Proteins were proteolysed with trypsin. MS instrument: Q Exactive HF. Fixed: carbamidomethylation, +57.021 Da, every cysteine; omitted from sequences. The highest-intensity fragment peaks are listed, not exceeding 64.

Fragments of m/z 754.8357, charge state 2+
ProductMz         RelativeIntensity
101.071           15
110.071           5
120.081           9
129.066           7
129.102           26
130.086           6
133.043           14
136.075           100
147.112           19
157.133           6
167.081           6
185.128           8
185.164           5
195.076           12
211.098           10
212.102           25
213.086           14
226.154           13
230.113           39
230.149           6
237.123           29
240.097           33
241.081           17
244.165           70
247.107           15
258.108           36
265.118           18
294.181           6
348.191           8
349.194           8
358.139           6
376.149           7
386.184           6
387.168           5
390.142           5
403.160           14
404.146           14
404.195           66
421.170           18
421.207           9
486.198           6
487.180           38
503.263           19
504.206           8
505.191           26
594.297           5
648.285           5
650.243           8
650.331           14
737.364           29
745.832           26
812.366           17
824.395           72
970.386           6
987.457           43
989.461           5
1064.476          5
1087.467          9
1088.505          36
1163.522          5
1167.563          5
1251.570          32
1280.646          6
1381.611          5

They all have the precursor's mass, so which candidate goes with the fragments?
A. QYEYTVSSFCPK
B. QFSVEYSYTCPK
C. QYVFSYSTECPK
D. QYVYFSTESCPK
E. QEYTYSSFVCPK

E, sequence QEYTYSSFVCPK. b and y ions matched to peaks: 6 for A, 3 for B, 3 for C, 3 for D and 12 for E.

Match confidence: 90%
Peak assignments:
136.075,imm(Y)
824.395,y7
244.165,y2
404.195,y3
987.457,y8
230.113,a2
1088.505,y9
258.108,b2
240.097,b2-H2O
1251.570,y10
237.123,int. YT-CO
737.364,y6
505.191,b4-NH3
129.102,y1-H2O
745.832,p-H2O^2
147.112,y1
503.263,y4
265.118,int. YT
421.170,b3
241.081,b2-NH3
101.071,a1
247.107,int. YT-H2O
650.331,y5
404.146,b3-NH3
403.160,b3-H2O
133.043,imm(C(cam))
226.154,y2-H2O
120.081,imm(F)
1087.467,b9-H2O
421.207,int. SSFV
504.206,b4-H2O
130.086,y1-NH3
386.184,y3-H2O
387.168,y3-NH3